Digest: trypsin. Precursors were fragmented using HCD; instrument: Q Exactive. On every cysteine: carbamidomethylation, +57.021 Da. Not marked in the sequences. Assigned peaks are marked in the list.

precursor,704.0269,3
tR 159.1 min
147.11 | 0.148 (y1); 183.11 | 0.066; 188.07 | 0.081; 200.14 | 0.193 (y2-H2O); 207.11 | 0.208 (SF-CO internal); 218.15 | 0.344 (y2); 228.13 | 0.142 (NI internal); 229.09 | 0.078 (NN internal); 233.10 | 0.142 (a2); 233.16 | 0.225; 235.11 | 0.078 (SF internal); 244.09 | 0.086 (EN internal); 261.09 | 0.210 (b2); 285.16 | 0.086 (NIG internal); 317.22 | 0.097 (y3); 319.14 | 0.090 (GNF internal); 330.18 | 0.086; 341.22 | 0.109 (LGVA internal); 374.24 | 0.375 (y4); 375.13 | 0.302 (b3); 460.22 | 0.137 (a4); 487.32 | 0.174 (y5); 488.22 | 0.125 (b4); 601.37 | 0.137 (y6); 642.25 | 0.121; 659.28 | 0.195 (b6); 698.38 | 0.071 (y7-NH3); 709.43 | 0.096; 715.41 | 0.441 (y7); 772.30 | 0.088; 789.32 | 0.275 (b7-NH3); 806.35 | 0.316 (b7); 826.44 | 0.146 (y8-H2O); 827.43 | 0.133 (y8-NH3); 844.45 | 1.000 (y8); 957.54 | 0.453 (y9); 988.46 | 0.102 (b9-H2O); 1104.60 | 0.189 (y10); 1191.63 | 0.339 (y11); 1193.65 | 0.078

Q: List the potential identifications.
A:
#1 MENIGNFLSFIENNLGVAK, 99%

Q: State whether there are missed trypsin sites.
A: Zero.

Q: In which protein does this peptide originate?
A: Calponin-homology (CH) domain-containing protein (NEMVEDRAFT_v1g88915, A7RPB8), residues 85 to 103.